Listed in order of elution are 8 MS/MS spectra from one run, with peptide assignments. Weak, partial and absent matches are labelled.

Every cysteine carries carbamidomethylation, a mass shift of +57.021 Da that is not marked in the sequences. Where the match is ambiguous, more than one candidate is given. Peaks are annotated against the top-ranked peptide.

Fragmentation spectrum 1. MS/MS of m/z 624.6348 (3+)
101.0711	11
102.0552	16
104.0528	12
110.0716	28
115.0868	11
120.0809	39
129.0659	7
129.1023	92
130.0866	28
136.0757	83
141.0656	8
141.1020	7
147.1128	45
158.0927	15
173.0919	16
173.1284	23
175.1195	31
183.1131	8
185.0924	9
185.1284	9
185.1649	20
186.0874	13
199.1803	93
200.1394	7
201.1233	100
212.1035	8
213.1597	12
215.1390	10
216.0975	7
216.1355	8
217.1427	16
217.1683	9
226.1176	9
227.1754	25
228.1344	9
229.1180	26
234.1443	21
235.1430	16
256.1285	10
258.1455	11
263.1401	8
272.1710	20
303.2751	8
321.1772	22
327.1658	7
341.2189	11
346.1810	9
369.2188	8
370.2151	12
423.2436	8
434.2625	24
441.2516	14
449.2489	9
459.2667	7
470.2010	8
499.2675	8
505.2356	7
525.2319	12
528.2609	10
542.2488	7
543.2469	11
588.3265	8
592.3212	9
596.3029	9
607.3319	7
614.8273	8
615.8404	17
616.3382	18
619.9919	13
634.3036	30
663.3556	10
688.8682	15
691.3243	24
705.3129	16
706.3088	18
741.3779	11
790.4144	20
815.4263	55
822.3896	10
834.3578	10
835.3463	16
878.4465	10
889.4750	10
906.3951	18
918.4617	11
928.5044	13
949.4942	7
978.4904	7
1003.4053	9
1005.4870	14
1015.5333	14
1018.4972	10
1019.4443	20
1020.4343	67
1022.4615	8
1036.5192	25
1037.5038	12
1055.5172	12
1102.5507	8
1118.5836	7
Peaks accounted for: 175.1195 y(1), 918.4617 y(8), 1055.5172 y(9), 528.2609 y(9) 2+, 634.3036 y(11) 2+, 691.3243 y(12) 2+, 822.3896 y(14) 2+, 229.1180 b(2), 158.0927 y(1)-NH3, 1037.5038 y(9)-H2O, 201.1233 a(2), 258.1455 internal SLG, 101.0711 Q immonium, 102.0552 E immonium, 110.0716 H immonium, 136.0757 Y immonium
Peptide: DLYVNPN(+0.98)HQTSLGQER
Assignment confidence: moderate, 70%
Not ruled out: n/a

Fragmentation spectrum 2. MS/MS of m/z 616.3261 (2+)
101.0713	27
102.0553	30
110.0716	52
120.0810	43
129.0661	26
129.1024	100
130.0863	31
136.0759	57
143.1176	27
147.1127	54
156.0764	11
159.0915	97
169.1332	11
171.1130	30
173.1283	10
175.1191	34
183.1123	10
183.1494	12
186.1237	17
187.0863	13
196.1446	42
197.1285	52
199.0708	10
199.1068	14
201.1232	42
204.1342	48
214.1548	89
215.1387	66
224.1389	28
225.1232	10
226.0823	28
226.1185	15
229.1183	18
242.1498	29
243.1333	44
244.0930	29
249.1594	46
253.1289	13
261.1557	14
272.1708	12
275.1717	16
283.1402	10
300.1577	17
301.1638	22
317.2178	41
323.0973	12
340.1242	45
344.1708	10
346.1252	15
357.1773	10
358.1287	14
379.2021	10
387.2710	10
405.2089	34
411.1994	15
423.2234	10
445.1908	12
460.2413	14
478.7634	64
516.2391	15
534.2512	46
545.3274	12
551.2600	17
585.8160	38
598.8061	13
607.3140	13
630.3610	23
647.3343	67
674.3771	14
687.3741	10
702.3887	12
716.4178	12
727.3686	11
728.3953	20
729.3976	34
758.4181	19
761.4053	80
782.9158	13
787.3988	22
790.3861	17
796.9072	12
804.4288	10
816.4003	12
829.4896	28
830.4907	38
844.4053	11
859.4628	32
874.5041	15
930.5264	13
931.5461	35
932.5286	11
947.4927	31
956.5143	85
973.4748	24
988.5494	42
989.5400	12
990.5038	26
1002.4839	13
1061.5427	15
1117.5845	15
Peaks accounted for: 147.1127 y(1), 261.1557 y(2), 405.2089 y(4), 534.2512 y(5), 647.3343 y(6), 990.5038 y(8), 242.1498 b(2), 129.1024 y(1)-H2O, 130.0863 y(1)-NH3, 516.2391 y(5)-H2O, 787.3988 y(7)-NH3, 973.4748 y(8)-NH3, 224.1389 b(2)-H2O, 225.1232 b(2)-NH3, 411.1994 b(3)-NH3, 101.0713 a(1), 214.1548 a(2), 607.3140 parent-H2O 2+, 300.1577 internal IEG, 102.0553 E immonium, 159.0915 W immonium
Peptide: QIWR(+0.98)IEGSNK
Assignment confidence: strong, 90%
Not ruled out: n/a

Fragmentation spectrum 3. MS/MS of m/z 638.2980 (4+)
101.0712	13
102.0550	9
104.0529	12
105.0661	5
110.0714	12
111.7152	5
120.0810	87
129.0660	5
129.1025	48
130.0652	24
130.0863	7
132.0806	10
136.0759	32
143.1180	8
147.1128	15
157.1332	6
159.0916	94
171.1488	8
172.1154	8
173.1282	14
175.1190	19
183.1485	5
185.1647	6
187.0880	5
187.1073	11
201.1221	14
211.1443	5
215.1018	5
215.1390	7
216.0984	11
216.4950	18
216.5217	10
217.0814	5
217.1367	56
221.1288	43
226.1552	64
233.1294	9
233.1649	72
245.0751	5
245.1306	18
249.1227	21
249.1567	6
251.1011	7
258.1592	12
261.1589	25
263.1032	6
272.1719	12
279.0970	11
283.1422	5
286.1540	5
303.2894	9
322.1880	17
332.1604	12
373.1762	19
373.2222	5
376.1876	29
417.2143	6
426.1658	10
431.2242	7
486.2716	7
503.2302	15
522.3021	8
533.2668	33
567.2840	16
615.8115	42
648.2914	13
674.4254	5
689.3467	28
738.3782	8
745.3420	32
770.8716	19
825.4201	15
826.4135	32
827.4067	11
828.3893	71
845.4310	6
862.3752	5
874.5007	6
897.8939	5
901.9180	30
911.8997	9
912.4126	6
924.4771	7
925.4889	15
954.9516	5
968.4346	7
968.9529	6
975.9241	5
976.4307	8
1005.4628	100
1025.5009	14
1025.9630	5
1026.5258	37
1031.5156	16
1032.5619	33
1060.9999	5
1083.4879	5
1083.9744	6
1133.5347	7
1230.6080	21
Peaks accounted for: 175.1190 y(1), 322.1880 y(2), 522.3021 y(4), 1026.5258 y(10), 901.9180 y(17) 2+, 201.1221 b(2), 745.3420 b(7), 173.1282 a(2), 102.0550 E immonium, 104.0529 M immonium, 120.0810 F immonium, 159.0916 W immonium
Peptide: TVNVEDSWAM(+15.99)EATASAASTSVTFR picked at isotope +3
Assignment confidence: very weak, 25%
Not ruled out: TVNVEDSW(+15.99)AMEATASAASTSVTFR picked at isotope +3 (very weak, 5%)
These differ only in where the modification sits.

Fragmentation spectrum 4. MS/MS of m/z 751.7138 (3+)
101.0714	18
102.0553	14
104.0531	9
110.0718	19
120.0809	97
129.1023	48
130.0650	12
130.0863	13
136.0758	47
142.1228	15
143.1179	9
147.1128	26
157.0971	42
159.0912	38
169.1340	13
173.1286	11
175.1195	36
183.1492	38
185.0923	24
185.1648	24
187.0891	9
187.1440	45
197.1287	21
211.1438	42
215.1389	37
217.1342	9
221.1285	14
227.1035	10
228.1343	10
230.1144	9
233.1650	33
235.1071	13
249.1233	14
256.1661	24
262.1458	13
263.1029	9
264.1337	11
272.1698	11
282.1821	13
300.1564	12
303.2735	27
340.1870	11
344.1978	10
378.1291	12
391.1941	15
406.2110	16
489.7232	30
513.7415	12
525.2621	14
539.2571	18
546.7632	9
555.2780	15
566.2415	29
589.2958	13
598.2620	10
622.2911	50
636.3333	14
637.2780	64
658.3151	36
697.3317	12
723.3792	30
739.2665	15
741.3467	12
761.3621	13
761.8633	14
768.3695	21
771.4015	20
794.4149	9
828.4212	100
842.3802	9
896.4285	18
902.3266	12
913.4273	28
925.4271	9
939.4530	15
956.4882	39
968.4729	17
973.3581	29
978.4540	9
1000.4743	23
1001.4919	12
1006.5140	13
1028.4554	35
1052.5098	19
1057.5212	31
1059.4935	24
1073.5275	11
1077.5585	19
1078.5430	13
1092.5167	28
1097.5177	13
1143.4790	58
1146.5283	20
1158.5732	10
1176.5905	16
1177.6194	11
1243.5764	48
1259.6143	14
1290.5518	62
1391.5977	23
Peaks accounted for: 147.1128 y(1), 636.3333 y(6), 1006.5140 y(9), 1077.5585 y(10), 489.7232 b(8) 2+, 539.2571 b(9) 2+, 1176.5905 b(10), 129.1023 y(1)-H2O, 130.0863 y(1)-NH3, 1059.4935 b(9)-H2O, 1158.5732 b(10)-H2O, 101.0714 Q immonium, 102.0553 E immonium, 110.0718 H immonium, 120.0809 F immonium
Peptide: R(+0.98)DRHPEEGVVAELQGFAVDK
Assignment confidence: weak, 40%
Not ruled out: n/a

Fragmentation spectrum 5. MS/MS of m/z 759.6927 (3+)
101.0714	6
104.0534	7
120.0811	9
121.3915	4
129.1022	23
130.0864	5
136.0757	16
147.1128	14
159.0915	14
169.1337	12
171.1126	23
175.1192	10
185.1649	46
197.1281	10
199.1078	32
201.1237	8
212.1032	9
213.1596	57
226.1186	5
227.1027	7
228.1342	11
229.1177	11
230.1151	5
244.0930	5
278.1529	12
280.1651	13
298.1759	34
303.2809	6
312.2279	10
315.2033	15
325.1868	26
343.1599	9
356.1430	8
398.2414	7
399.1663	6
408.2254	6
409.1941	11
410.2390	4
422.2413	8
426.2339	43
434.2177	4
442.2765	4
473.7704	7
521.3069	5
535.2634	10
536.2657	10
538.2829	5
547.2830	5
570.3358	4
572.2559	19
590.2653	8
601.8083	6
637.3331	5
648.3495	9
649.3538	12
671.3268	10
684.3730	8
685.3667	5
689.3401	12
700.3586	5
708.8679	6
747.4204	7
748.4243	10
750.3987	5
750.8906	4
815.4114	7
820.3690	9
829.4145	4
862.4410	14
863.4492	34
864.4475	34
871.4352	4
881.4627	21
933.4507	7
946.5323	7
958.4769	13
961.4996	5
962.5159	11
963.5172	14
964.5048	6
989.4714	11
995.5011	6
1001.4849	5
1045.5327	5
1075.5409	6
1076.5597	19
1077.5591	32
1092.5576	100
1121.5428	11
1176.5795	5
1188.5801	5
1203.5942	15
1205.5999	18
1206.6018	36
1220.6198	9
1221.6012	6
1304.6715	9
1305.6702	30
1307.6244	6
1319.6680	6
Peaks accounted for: 175.1192 y(1), 590.2653 y(4), 689.3401 y(5), 820.3690 y(6), 933.4507 y(7), 989.4714 b(9), 572.2559 y(4)-H2O, 671.3268 y(5)-H2O, 104.0534 M immonium, 120.0811 F immonium, 159.0915 W immonium
Peptide: KLNFNGEGEPEELMVDNWR
Assignment confidence: moderate, 80%
Not ruled out: n/a

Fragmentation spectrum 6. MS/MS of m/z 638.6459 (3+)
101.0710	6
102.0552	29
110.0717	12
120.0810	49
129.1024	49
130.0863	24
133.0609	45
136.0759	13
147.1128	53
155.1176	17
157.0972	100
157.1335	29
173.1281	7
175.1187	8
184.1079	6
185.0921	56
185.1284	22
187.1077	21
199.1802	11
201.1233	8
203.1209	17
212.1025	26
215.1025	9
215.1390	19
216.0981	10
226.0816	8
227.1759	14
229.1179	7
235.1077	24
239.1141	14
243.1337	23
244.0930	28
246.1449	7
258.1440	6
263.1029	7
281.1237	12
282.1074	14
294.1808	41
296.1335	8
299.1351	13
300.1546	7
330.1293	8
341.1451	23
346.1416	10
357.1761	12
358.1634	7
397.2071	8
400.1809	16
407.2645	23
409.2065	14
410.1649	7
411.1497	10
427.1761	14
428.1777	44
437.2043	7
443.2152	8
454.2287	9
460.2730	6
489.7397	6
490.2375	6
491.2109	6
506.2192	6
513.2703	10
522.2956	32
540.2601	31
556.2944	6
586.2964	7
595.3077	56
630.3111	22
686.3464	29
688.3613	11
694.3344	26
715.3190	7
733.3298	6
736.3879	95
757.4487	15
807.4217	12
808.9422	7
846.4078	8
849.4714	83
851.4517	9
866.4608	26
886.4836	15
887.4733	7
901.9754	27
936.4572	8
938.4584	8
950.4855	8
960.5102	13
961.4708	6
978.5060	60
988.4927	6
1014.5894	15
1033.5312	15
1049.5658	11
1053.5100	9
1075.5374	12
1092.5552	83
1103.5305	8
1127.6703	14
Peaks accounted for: 133.0609 y(1), 246.1449 y(2), 489.7397 y(8) 2+, 239.1141 b(2), 296.1335 b(3), 427.1761 b(4), 540.2601 b(5), 694.3344 b(7), 807.4217 b(8), 936.4572 b(9), 229.1179 y(2)-NH3, 630.3111 y(11)-H2O 2+, 102.0552 E immonium, 110.0717 H immonium, 120.0810 F immonium, 136.0759 Y immonium, 490.2375 y(8) 2+ iso1
Peptide: THGMLPGLEPFSHYTLN
Assignment confidence: strong, 90%
Not ruled out: n/a

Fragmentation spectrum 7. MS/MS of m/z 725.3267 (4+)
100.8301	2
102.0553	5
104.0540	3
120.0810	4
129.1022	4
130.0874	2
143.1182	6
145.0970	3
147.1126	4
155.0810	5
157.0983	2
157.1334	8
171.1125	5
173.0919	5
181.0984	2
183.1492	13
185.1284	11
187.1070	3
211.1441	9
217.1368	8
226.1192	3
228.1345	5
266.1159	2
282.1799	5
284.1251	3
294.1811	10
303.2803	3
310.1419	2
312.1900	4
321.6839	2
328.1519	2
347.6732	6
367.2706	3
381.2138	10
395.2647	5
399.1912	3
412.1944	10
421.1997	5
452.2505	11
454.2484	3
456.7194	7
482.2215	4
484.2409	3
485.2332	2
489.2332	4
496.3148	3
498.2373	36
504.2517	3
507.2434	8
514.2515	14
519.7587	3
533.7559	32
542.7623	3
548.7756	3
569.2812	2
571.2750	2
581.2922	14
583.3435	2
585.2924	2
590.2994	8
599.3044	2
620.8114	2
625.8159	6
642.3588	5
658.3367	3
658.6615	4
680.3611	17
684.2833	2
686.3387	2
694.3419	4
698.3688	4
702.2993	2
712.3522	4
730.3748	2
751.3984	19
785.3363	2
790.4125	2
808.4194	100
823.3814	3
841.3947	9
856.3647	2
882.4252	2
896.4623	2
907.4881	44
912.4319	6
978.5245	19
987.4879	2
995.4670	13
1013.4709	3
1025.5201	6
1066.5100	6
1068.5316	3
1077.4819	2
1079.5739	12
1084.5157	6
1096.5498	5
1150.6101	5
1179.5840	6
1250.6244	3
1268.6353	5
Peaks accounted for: none
Peptide: no reliable match

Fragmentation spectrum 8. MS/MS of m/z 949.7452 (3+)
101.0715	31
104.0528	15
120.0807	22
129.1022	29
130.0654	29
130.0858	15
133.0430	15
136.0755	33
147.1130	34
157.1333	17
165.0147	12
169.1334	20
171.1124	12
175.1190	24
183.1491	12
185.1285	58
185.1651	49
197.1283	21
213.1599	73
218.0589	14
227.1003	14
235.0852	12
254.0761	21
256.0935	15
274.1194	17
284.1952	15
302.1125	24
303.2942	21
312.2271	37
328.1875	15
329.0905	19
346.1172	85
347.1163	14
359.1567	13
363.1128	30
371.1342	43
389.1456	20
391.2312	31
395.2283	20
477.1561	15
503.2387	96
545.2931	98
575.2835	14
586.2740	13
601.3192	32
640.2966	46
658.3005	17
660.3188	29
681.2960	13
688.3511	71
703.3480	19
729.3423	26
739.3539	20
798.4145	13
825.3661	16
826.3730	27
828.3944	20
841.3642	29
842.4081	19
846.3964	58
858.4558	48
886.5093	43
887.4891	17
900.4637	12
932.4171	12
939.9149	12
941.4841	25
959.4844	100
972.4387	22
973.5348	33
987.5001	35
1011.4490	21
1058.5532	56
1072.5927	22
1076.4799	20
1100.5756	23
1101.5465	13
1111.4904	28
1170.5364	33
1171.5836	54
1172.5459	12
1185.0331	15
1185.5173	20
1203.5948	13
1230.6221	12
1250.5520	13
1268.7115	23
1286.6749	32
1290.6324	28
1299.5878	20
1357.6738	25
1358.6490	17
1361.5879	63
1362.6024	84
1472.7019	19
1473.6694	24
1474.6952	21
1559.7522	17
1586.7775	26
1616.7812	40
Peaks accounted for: 175.1190 y(1), 503.2387 y(4), 640.2966 y(5), 826.3730 y(6), 1170.5364 y(10), 1299.5878 y(11), 1011.4490 y(17) 2+, 1111.4904 y(19) 2+, 1185.0331 y(20) 2+, 1250.5520 y(21) 2+, 218.0589 b(2), 346.1172 b(3), 477.1561 b(4), 329.0905 b(3)-NH3, 133.0430 a(1), 101.0715 Q immonium, 104.0528 M immonium, 120.0807 F immonium, 136.0755 Y immonium
Peptide: CGQMFAEGEEMYLQ(+0.98)GSSIWHPACR picked at isotope +2
Assignment confidence: strong, 85%
Not ruled out: n/a

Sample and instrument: Species of origin: Homo sapiens. Experimental condition: material: brain tissue; clinical group: idiopathic Parkinson's disease. The peptides come from proteins digested with trypsin. Spectra were acquired by HCD fragmentation; the instrument was Q Exactive HF.